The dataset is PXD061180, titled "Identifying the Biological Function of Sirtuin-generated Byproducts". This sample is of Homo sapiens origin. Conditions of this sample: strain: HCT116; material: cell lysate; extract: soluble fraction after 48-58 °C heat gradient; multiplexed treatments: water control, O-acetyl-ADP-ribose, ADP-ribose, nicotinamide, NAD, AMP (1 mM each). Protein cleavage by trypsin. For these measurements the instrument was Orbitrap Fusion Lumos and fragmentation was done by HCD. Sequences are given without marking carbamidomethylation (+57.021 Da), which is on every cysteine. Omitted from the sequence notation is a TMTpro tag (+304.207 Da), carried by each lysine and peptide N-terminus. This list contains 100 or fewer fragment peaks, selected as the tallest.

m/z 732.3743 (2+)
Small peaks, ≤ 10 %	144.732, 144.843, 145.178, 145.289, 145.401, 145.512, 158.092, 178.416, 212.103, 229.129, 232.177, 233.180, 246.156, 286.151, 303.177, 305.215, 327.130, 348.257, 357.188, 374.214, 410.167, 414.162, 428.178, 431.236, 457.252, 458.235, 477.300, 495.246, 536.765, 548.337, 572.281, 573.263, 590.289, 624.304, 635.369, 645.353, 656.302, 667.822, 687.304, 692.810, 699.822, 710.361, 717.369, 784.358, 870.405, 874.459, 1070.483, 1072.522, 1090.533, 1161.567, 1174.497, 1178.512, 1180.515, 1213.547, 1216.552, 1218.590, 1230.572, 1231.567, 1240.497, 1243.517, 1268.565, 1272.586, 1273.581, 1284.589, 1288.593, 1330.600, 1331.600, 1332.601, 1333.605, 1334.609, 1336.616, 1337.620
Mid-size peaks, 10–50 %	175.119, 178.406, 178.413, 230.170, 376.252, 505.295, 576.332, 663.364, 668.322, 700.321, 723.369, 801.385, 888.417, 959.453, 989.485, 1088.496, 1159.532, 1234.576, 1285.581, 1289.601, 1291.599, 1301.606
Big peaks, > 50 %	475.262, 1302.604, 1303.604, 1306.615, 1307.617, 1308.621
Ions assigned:
* 475.262 = y(5)
* 663.364 = b(4)
* 959.453 = y(10)
* 989.485 = b(7)
* 1088.496 = y(11)
* 175.119 = y(1)
* 376.252 = b(1)
* 505.295 = b(2)
* 576.332 = b(3)
* 801.385 = y(8)
* 723.369 = precursor-H2O 2+
* 888.417 = y(9)
* 286.151 = y(3)-NH3
* 374.214 = y(4)
* 327.130 = int(PND)
* 305.215 = cleaved tag
* 158.092 = y(1)-NH3
* 348.257 = a(1)
* 645.353 = b(4)-H2O
* 784.358 = y(8)-NH3
* 1090.533 = b(8)
* 590.289 = y(6)
* 1161.567 = b(9)
* 229.129 = y(2)-NH3
* 1218.590 = b(10)
* 572.281 = y(6)-H2O
* 573.263 = y(6)-NH3
* 635.369 = a(4)
* 303.177 = y(3)
* 357.188 = y(4)-NH3
* 428.178 = int(PNDT)
* 477.300 = a(2)
* 874.459 = b(6)
* 1070.483 = y(11)-H2O
* 1072.522 = b(8)-H2O
* 457.252 = y(5)-H2O
* 548.337 = a(3)
* 687.304 = y(7)-NH3
* 458.235 = y(5)-NH3
* 246.156 = y(2)
* 414.162 = int(SPND)
* 870.405 = y(9)-H2O
Match: AEASPNDTAGAR 0.99
PTMs: only the fixed ones; Elemental formula: C53[13C]7H99N17[15N]2O23; Calculated monoisotopic mass: 1462.7337 Da; Intensity explained: 37%; Bonds covered: 10 of 11; Source protein: Protein capicua homolog (CIC, Q96RK0); Neutral mass: 1462.734 Da; Residues the ladder does not order: P5-N6